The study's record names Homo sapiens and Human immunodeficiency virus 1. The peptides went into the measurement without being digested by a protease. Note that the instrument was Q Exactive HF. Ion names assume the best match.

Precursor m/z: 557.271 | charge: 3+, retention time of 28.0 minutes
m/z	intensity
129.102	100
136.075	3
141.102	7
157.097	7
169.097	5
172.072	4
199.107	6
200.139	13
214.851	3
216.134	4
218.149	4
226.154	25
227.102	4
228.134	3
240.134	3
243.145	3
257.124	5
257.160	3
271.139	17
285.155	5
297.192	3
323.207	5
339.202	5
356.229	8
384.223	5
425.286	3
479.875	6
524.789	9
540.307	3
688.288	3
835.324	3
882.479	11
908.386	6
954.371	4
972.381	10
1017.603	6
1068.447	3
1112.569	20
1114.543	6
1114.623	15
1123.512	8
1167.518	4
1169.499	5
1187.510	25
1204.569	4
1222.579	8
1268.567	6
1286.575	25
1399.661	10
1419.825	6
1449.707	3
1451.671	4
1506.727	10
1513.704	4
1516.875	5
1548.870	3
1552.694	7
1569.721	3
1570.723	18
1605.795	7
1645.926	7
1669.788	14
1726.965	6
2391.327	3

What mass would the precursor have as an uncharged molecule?
1668.791 Da, found by subtracting 1.00728 from the m/z and multiplying the difference by 3.

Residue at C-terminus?
Threonine [T].

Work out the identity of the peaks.
- 257.124: y2
- 688.288: y6
- 835.324: y7
- 972.381: y8
- 1187.510: y10
- 1286.575: y11
- 1399.661: y12
- 1513.704: y13
- 1570.723: y14
- 157.097: b2
- 271.139: b3
- 384.223: b4
- 908.386: y8-CH4SO
- 954.371: y8-H2O
- 1123.512: y10-CH4SO
- 1169.499: y10-H2O
- 1222.579: y11-CH4SO
- 1268.567: y11-H2O
- 1449.707: y13-CH4SO
- 1506.727: y14-CH4SO
- 129.102: a2
- 243.145: a3
- 356.229: a4
- 1669.788: precursor
- 172.072: internal GN
- 200.139: internal NL-CO
- 216.134: internal SK
- 228.134: internal NL
- 285.155: internal GNL

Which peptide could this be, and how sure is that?
VGNLVSKHM(ox)NETSHT 99%

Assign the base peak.
m/z 129.102 is a2: the first 2 residues (VG), charge 1+, minus CO.